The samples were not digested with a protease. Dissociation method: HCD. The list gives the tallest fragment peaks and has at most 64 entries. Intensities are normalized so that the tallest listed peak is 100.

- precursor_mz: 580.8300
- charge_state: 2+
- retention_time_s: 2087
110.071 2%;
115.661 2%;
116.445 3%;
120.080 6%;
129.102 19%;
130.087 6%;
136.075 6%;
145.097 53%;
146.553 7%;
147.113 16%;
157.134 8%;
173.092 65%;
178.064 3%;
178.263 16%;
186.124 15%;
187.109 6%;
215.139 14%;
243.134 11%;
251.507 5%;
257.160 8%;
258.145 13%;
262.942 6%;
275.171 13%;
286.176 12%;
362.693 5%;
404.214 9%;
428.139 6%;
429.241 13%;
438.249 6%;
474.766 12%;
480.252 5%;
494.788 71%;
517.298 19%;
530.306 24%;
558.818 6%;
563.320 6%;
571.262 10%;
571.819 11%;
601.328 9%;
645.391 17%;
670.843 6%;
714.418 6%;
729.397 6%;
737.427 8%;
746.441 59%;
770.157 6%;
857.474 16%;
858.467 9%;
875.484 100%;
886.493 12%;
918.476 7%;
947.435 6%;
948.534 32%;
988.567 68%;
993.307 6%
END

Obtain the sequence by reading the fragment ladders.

Neutral mass 1159.645 Da (precursor m/z 580.8300, 2+).

Series: y; read from: C-terminus; start: water plus a proton (19.018):
y1 147.113: +128.095 = K
y2 275.171: +128.058 = Q
y3 404.214: +129.043 = E
y4 517.298: +113.084 = L/I
y5 645.391: +128.093 = K
y6 746.441: +101.050 = T
y7 875.484: +129.043 = E
y8 988.567: +113.083 = L/I
MH+ - last y ion: 172.09 = a mass that would fit A + T

b ions read from the N-terminal end; the starting point is a proton (1.007):
b2 173.092: +172.085 = a mass that would fit A + T
b3 286.176: +113.084 = L/I
b? 886.493: +600.317 = a gap that this step does not resolve
What remains between the final b ion and the whole peptide (MH+, less water)? 256.15 = a mass that would fit K + Q

So far the sequence reads {172.085}LETKLEQK, with masses in place of the unread parts. L is written for L/I.

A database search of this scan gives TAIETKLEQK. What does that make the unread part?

The gap of 172.085 is TA, calculated 172.085.
The peptide's calculated mass is 1159.645 Da.

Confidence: firm
Peak assignments: y1-H2O+ at 129.102; y1-NH3+ at 130.087; a2+ at 145.097; y1+ at 147.113; b2+ at 173.092; internal IE-CO at 215.139; internal IE at 243.134; y2-H2O+ at 257.160; y2-NH3+ at 258.145; y2+ at 275.171; b3+ at 286.176; y3+ at 404.214; y7-H2O++ at 429.241; y7++ at 438.249; y8++ at 494.788; y4+ at 517.298; y9++ at 530.306; precursor-H2O++ at 571.819; y5+ at 645.391; y6+ at 746.441; y7-H2O+ at 857.474; y7+ at 875.484; b8+ at 886.493; y8+ at 988.567